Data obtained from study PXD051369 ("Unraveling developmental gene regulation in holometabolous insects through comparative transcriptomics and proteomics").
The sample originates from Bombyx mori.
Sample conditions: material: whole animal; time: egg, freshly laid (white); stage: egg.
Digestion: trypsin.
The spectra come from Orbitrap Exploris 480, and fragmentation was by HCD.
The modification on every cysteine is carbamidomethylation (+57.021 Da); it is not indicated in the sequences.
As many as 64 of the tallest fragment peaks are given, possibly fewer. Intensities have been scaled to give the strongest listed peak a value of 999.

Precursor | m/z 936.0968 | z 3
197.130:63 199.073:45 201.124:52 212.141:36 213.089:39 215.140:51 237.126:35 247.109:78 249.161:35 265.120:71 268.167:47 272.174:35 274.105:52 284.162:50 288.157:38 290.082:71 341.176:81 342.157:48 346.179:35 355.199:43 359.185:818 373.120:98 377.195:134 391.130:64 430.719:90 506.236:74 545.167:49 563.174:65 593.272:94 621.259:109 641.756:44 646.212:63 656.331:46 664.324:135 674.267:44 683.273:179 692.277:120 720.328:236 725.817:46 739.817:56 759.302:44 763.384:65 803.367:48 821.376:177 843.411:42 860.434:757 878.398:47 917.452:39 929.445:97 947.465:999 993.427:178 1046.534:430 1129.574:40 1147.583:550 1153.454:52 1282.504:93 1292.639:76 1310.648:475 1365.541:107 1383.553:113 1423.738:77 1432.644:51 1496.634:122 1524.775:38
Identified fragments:
y2: 377.195
y4: 593.272
y6: 763.384
y7: 860.434
y7++: 430.719
y8: 947.465
y9: 1046.534
y10: 1147.583
y11: 1310.648
y12: 1423.738
y13: 1524.775
b4: 506.236
b5: 621.259
b6: 720.328
b7: 821.376
b8: 878.398
b9: 993.427
b10: 1153.454
b11: 1282.504
b11++: 641.756
b12: 1383.553
b12++: 692.277
b13: 1496.634
y2-H2O: 359.185
y7-NH3: 843.411
y10-H2O: 1129.574
y11-H2O: 1292.639
b2-CH4SO: 212.141
b6-CH4SO: 656.331
b7-H2O: 803.367
b12-H2O: 1365.541
b12-H2O++: 683.273
b13-CH4SO: 1432.644
b13-H2O++: 739.817
int PV: 197.130
int VT: 201.124
int TL: 215.140
int YT-CO: 237.126
int YT-H2O: 247.109
int YT: 265.120
int PVA: 268.167
int TGD: 274.105
int VSP: 284.162
int TVS: 288.157
int CE: 290.082
int SPVA: 355.199
int CET-H2O: 373.120
int CET: 391.130
Match: KM[Oxidation]ETDVTGDCETLYTVSPVASEW[Oxidation]R
Match probability: 0.75
Also possible: -